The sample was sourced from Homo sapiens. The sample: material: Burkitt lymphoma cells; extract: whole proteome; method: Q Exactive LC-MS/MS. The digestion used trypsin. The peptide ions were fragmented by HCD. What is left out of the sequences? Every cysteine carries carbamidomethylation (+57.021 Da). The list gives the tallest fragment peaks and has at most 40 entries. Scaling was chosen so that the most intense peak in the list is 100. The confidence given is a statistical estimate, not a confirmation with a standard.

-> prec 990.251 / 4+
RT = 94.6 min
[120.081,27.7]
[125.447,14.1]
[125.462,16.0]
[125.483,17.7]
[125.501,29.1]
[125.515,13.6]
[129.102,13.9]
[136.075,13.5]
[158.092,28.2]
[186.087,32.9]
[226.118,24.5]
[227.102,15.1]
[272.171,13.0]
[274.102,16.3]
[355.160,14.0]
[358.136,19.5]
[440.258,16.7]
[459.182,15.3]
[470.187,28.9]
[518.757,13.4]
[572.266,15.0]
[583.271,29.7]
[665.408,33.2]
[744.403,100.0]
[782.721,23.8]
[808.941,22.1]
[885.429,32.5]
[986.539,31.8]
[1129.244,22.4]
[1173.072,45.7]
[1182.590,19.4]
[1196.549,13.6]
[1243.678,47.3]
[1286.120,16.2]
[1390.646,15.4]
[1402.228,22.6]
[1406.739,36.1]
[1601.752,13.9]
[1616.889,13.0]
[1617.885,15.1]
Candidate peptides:
1. NAGDTLPQEDLPLTKPEMFENPLYGSLSSFPKPAPR picked at isotope +1	high, 90%
Mods: none
Theoretical neutral mass: 3955.9666 Da
Intensity explained: 60%
Protein match: Phosphatidylinositol 3,4,5-trisphosphate 5-phosphatase 1 (INPP5D, Q92835)
Protein positions: 999-1034
Organism: Homo sapiens
Peaks accounted for: 120.08 -> F immonium, 136.08 -> Y immonium, 158.09 -> a2, 186.09 -> b2, 226.12 -> internal PQ, 227.10 -> internal PE, 272.17 -> y2, 274.10 -> internal GDT, 355.16 -> internal PQE, 358.14 -> b4, 440.26 -> y4, 459.18 -> b5, 470.19 -> internal PQED, 572.27 -> b6, 583.27 -> internal PQEDL, 665.41 -> y6, 808.94 -> y15(2+), 986.54 -> y9, 1129.24 -> y30(3+), 1182.59 -> y21(2+), 1243.68 -> y12, 1402.23 -> y25(2+), 1406.74 -> y13, 1616.89 -> y15, 1617.89 -> y15 iso1